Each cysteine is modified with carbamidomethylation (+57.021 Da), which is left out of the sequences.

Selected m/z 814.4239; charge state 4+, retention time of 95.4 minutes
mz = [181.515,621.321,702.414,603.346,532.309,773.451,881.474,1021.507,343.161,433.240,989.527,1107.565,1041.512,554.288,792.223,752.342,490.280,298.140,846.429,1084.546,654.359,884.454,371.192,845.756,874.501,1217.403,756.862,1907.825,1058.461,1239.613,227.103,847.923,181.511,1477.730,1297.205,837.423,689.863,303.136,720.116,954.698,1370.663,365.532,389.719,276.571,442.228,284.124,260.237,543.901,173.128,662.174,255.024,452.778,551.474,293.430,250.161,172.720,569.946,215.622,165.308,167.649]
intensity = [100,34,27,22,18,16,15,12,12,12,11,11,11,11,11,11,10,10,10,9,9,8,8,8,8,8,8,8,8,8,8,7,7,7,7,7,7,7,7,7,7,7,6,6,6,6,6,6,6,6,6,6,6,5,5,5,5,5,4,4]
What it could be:
  AAAEVASDVAEAVADAAVAAKDAVVDTAVAVGTGAK [very likely, 90%]
Modified residues: none
Molecular formula: C138H232N38O52
Theoretical neutral mass: 3253.6678 Da
Explained intensity: 22%
Backbone bonds with an ion: 9 of 35
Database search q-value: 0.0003
Protein match: Uncharacterized protein (CHLRE_14g632350v5, A0A2K3CYS9)
Protein's organism: Chlamydomonas reinhardtii
Precursor neutral mass: 3253.666 Da
Residues the ladder does not order: A1-E4, A6-V25, G32-K36
Peak identities: 433.240 [y5], 532.309 [y6], 603.346 [y7], 702.414 [y8], 773.451 [y9], 874.501 [y10], 989.527 [y11], 343.161 [b4], 442.228 [b5], 371.192 [int AAEV]
Probable second peptide in the scan: SLGQNPTEAELQDM[+15.9949]ISEVDADGNGTIDFPEFLMLMAR (5+, m/z 814.98): 490.280 [y4], 621.321 [y5], 881.474 [y7], 1107.565 [y9]

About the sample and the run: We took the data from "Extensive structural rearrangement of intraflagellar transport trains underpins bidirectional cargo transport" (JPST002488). Source organism: Chlamydomonas reinhardtii. Conditions of this sample: strain: CC-4422 (dhc1b-3, mt+); genotype: dhc1b-3 temperature-sensitive dynein-2 heavy chain mutant; material: cilia; treatment: 34 °C for 10 hours, in situ DSSO cross-linking; medium: Tris-acetate-phosphate (TAP); extract: DSSO cross-linked peptides, size exclusion chromatography fraction; fraction: SEC B2. For digestion, trypsin was used. Acquisition was done on Orbitrap Eclipse.